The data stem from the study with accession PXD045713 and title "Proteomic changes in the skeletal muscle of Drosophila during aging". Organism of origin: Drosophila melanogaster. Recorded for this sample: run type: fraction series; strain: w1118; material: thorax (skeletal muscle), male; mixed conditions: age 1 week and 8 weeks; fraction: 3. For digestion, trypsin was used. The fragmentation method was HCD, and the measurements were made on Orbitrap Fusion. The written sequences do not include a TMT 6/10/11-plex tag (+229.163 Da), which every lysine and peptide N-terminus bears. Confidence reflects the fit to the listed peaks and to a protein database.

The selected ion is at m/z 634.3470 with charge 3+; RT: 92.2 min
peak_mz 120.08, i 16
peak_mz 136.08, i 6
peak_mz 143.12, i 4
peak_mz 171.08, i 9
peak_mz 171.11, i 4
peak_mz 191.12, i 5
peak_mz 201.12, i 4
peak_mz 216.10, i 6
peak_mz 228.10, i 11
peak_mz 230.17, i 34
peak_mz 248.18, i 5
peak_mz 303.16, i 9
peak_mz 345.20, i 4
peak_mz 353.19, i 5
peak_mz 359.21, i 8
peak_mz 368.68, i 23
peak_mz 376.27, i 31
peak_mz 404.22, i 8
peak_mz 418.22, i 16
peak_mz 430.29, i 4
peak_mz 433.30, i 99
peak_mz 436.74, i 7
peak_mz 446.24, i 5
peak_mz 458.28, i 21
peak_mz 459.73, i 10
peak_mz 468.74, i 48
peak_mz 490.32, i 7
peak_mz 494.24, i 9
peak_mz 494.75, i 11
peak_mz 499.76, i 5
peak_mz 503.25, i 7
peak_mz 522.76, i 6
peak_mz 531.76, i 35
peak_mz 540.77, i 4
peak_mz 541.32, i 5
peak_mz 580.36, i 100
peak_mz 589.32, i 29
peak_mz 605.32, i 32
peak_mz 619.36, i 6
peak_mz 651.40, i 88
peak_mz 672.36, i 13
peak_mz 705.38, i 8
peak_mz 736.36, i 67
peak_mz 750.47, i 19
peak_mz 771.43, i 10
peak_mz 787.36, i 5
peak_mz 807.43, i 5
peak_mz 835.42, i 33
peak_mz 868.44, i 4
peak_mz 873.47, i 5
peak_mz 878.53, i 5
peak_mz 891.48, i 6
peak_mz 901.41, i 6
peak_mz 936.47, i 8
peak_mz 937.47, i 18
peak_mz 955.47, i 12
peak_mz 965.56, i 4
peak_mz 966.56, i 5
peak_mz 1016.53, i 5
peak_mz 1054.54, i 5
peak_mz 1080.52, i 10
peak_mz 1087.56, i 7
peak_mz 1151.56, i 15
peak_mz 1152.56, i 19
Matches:
  EVM(ox)MVTSGAVAFGK (medium)
  EVMM(ox)VTSGAVAFGK (very low)
Explained peaks under the best match: imm. F = 120.08, internal AV-CO = 143.12, internal AV = 171.11, internal VT = 201.12, internal SGA = 216.10, cleaved tag = 230.17, b1 = 359.21, y1 = 376.27, a2 = 430.29, y2 = 433.30, b2 = 458.28, b3-CH4SO = 541.32, y3 = 580.36, b3 = 605.32, y4 = 651.40, b4-CH4SO = 672.36, b4 = 736.36, y5 = 750.47, b5-CH4SO = 771.43, a5 = 807.43, b5 = 835.42, y7 = 878.53, b6 = 936.47, y8 = 965.56, y8 13C = 966.56, b8-CH4SO = 1016.53, b8 = 1080.52, b9-CH4SO = 1087.56, b9 = 1151.56, b9 13C = 1152.56